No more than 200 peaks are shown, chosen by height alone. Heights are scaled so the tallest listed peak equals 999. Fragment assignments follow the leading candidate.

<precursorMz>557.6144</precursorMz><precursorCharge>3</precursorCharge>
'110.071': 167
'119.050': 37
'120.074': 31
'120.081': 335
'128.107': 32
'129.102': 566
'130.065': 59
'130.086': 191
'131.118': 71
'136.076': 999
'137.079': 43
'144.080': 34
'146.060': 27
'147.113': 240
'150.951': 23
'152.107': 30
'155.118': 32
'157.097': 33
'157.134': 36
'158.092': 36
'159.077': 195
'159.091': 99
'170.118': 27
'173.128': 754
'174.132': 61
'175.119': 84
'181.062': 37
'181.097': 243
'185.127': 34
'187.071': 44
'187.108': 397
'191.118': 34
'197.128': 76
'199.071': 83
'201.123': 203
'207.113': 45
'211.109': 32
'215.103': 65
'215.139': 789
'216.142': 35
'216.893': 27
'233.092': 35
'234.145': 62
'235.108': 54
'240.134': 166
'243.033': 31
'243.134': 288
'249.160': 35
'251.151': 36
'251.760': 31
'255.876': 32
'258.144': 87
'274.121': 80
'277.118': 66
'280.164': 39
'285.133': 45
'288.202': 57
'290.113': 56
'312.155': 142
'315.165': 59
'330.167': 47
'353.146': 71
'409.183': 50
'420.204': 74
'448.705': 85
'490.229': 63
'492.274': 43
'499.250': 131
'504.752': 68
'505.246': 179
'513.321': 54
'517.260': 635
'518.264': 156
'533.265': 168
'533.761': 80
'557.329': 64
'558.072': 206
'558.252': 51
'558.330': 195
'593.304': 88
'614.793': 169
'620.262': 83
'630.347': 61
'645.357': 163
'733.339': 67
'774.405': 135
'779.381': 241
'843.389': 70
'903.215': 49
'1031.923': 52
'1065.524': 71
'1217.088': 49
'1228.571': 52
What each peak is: 147.113 [y1] | 420.204 [y3] | 517.260 [y4] | 645.357 [y5] | 774.405 [y6] | 504.752 [y8(2+)] | 1065.524 [y9] | 533.265 [y9(2+)] | 1228.571 [y10] | 614.793 [y10(2+)] | 779.381 [y13(2+)] | 243.134 [b2] | 330.167 [b3] | 129.102 [y1-H2O] | 130.086 [y1-NH3] | 315.165 [y2-H2O] | 499.250 [y4-H2O] | 312.155 [b3-H2O] | 215.139 [a2] | 173.128 [int. SI-CO] | 201.123 [int. SI] | 207.113 [int. SF-CO] | 235.108 [int. SF] | 240.134 [int. EK-H2O] | 258.144 [int. EK] | 277.118 [int. FE] | 120.081 [immonium F] | 136.076 [immonium Y] | 137.079 [immonium Y M+1] | 174.132 [int. SI-CO M+1] | 216.142 [a2 M+1] | 518.264 [y4 M+1] | 533.761 [y9(2+) M+1]
Hits: {"LESIYGSFEKPSE[+57.0215]K": "75%"}

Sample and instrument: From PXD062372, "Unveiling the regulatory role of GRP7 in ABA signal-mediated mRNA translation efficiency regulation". Sample species: Arabidopsis thaliana. Sample conditions: material: seedlings, 3 days old; strain: Col-0; genotype: pACTIN2::FLAG-eL18y transgenic; extract: anti-FLAG immunoprecipitate; method: in-gel digest, nanoLC-MS/MS Q Exactive. The peptides result from digestion with trypsin. The method of fragmentation was HCD.